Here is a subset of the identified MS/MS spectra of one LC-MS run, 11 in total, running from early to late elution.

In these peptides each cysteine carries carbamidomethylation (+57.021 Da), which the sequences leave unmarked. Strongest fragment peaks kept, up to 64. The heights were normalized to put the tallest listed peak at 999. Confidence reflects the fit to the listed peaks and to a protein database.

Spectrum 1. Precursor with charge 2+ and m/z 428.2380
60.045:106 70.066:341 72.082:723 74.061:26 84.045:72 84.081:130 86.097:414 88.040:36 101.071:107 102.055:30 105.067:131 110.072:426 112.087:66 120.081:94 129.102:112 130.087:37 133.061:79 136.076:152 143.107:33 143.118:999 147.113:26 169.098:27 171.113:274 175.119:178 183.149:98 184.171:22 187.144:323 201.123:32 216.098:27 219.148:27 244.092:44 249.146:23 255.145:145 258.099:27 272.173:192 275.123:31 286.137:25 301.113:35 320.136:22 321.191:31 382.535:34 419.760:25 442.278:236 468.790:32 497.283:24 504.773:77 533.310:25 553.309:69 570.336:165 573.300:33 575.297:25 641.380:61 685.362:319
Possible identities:
#1 AVDQGLPR, probability 0.99
Chemical formula: C36H62N12O12
Backbone bonds with an ion: 5 of 7
Order not fixed by the main ion series: A1-V2, G5-L6
Matched peaks: y1+ at 175.119, y2+ at 272.173, y4+ at 442.278, y5+ at 570.336, y6+ at 685.362, b2+ at 171.113, b3+ at 286.137, y2-NH3+ at 255.145, y5-NH3+ at 553.309, a2+ at 143.118, internal-DQ-CO at 216.098, internal-DQ at 244.092, internal-DQG at 301.113, imm(P) at 70.066, imm(V) at 72.082, imm(Q-NH3) at 84.045, imm(L/I) at 86.097, imm(D) at 88.040, imm(Q) at 101.071, imm(R-NH3) at 112.087

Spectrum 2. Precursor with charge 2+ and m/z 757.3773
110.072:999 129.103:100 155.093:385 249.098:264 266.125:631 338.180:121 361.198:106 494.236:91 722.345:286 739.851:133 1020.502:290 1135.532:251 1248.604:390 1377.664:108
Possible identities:
#1 HQLDGLQPGTEYR, probability 0.90
Chemical formula: C65H100N20O22
Backbone bonds with an ion: 5 of 12
Order not fixed by the main ion series: H1-Q2, G5-Q7, P8-E11, Y12-R13
Matched peaks: y2+ at 338.180, y6+ at 722.345, y9+ at 1020.502, y10+ at 1135.532, y11+ at 1248.604, b2+ at 266.125, b4+ at 494.236, b2-NH3+ at 249.098, b3-H2O+ at 361.198, imm(H) at 110.072

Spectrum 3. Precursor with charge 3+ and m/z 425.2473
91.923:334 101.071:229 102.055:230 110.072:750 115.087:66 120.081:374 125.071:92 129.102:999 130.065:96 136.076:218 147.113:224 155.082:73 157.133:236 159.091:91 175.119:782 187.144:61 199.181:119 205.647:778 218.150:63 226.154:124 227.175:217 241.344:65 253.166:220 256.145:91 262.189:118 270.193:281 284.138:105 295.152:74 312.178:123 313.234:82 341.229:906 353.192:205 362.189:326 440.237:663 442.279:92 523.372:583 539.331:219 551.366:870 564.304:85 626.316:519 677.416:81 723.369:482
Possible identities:
#1 LRAPLPWQHR, probability 0.99
Chemical formula: C59H92N20O12
Backbone bonds with an ion: 7 of 9
Order not fixed by the main ion series: L1-R2, P4-L5
Matched peaks: y1+ at 175.119, y2+ at 312.178, y3+ at 440.237, y4+ at 626.316, y5+ at 723.369, y5++ at 362.189, b2+ at 270.193, b3+ at 341.229, b5+ at 551.366, y2-NH3+ at 295.152, b2-NH3+ at 253.166, a3+ at 313.234, a5+ at 523.372, internal-PW-CO at 256.145, internal-PW at 284.138, imm(Q) at 101.071, imm(H) at 110.072, imm(W) at 159.091

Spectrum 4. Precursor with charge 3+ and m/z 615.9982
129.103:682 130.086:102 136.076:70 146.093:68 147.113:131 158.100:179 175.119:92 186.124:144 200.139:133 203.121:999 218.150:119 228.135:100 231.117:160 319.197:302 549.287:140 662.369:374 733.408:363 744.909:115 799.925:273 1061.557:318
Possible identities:
#1 MVQQLGKGEAAALTETAK, probability 0.90
Chemical formula: C78H136N22O27S
Backbone bonds with an ion: 7 of 17
Order not fixed by the main ion series: M1-V2, Q3-A11, T14-E15
Matched peaks: y1+ at 147.113, y2+ at 218.150, y3+ at 319.197, y5+ at 549.287, y6+ at 662.369, y7+ at 733.408, b2+ at 231.117, y1-H2O+ at 129.103, y1-NH3+ at 130.086, y2-H2O+ at 200.139, y16-NH3++ at 799.925, a2+ at 203.121, internal-GK at 186.124, internal-VQ at 228.135

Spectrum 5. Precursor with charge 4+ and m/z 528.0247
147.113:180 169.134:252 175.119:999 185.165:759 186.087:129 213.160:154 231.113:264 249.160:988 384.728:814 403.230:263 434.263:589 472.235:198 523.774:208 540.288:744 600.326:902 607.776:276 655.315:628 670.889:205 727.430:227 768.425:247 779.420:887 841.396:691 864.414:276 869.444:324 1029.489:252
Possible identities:
#1 [Gln->pyro-Glu]-QFGRKPVVGQCTIDHLDR, probability 0.99
Chemical formula: C91H145N29O27S
Backbone bonds with an ion: 8 of 17
Order not fixed by the main ion series: Q1-R4, P6-V8, G9-C11, T12-I13, L16-D17
Matched peaks: y1+ at 175.119, y3+ at 403.230, y4+ at 540.288, y5+ at 655.315, y7+ at 869.444, y10++ at 607.776, b4+ at 472.235, b5+ at 600.326, b7-NH3+ at 779.420, a2+ at 231.113, internal-GQ at 186.087

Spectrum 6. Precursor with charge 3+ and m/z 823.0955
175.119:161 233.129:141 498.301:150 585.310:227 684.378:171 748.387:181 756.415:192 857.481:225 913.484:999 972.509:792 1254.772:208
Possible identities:
#1 IRDIPYVDPSGNNLGTAVTTAHR, probability 0.90
Chemical formula: C106H171N33O35
Backbone bonds with an ion: 7 of 22
Order not fixed by the main ion series: I1-I4, P5-V7, P9-L14, G15-A17, T19-H22
Matched peaks: y1+ at 175.119, y5+ at 585.310, y6+ at 684.378, y9+ at 913.484, y15++ at 748.387, b4+ at 498.301, b7+ at 857.481, b8+ at 972.509

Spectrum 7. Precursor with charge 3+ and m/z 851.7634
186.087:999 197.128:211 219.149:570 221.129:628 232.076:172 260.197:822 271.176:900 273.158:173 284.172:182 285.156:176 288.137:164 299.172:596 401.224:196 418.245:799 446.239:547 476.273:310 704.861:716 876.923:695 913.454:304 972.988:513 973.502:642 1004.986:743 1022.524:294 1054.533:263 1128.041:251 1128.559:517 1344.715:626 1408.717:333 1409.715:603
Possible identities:
#1 GAGLFVGQAGTADPDKFQGM[Oxidation]ISELK, probability 0.90
Chemical formula: C112H177N29O37S
Backbone bonds with an ion: 8 of 24
Order not fixed by the main ion series: G1-G3, G7-A9, G10-D13, P14-I21, S22-E23, L24-K25
Matched peaks: y2+ at 260.197, y4+ at 476.273, y12+ at 1408.717, y12++ at 704.861, y16++ at 876.923, y19++ at 1004.986, b3+ at 186.087, b4+ at 299.172, b5+ at 446.239, y12-CH4SO+ at 1344.715, y19-CH4SO++ at 972.988, a4+ at 271.176, a5+ at 418.245, internal-VGQ at 285.156

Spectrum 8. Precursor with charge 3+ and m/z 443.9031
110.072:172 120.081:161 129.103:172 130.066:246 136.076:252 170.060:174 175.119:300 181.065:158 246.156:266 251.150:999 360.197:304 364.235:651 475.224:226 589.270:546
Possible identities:
#1 IHLYTLNDNAR, probability 0.99
Chemical formula: C58H92N18O18
Backbone bonds with an ion: 7 of 10
Order not fixed by the main ion series: I1-H2, Y4-L6
Matched peaks: y1+ at 175.119, y2+ at 246.156, y3+ at 360.197, y4+ at 475.224, y5+ at 589.270, b2+ at 251.150, b3+ at 364.235, imm(H) at 110.072, imm(Y) at 136.076

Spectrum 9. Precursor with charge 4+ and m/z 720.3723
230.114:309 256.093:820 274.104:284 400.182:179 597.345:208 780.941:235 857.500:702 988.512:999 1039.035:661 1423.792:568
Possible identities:
#1 GSEISVTQTPACSHGPVDVVFLLHATR, probability 0.90
Chemical formula: C125H200N36O40S
Backbone bonds with an ion: 7 of 26
Order not fixed by the main ion series: G1-E3, I4-Q8, P10-S13, G15-V20, F21-L22, L23-R27
Matched peaks: y5+ at 597.345, y7+ at 857.500, y13+ at 1423.792, y14++ at 780.941, y18++ at 988.512, y19++ at 1039.035, b3+ at 274.104, b3-H2O+ at 256.093, internal-TQ at 230.114

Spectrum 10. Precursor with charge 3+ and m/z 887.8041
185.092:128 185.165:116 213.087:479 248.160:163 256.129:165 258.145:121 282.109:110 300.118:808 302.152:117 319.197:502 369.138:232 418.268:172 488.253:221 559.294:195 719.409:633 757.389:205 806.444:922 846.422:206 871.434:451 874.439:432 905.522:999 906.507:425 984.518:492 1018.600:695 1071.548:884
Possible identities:
#1 TGPMKEINLSPDSSSVIVSGLMVATK, probability 0.90
Chemical formula: C114H197N29O39S2
Backbone bonds with an ion: 11 of 25
Order not fixed by the main ion series: T1-P3, M4-I7, P11-V16, I17-V18, G20-M22, T25-K26
Matched peaks: y2+ at 248.160, y3+ at 319.197, y4+ at 418.268, y7+ at 719.409, y8+ at 806.444, y10+ at 1018.600, b3+ at 256.129, b7+ at 757.389, b8+ at 871.434, b9+ at 984.518, b10+ at 1071.548, internal-SP at 185.092, internal-PD at 213.087, internal-KE at 258.145, internal-SPD-H2O at 282.109, internal-SPD at 300.118, internal-GLM at 302.152

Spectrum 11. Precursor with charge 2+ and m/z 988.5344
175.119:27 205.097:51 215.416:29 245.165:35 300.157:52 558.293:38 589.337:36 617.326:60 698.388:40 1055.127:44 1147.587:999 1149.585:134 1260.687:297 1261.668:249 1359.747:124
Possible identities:
#1 GFLEGLVLPFSGAASAQGVR, probability 0.90
Chemical formula: C90H142N24O26
Backbone bonds with an ion: 6 of 19
Order not fixed by the main ion series: G1-F2, L3-L6, P9-A14, S15-V19
Matched peaks: y1+ at 175.119, y12+ at 1147.587, y13+ at 1260.687, b2+ at 205.097, b6+ at 617.326, b14+ at 1359.747, b7-H2O+ at 698.388, a6+ at 589.337, internal-LEG at 300.157

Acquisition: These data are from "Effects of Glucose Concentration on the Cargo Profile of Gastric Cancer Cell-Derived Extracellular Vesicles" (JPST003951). The sample analysed here came from Mus musculus. The study asks how glucose availability shapes the cargo of extracellular vesicles released by gastric cancer cells. GAN-KP mouse gastric cancer cells were cultured in normal glucose, high glucose or long-term high glucose (a model of chronic diabetes), and EVs from the conditioned media were profiled by proteomics and transcriptomics. For digestion, trypsin was used. Measured on Q Exactive.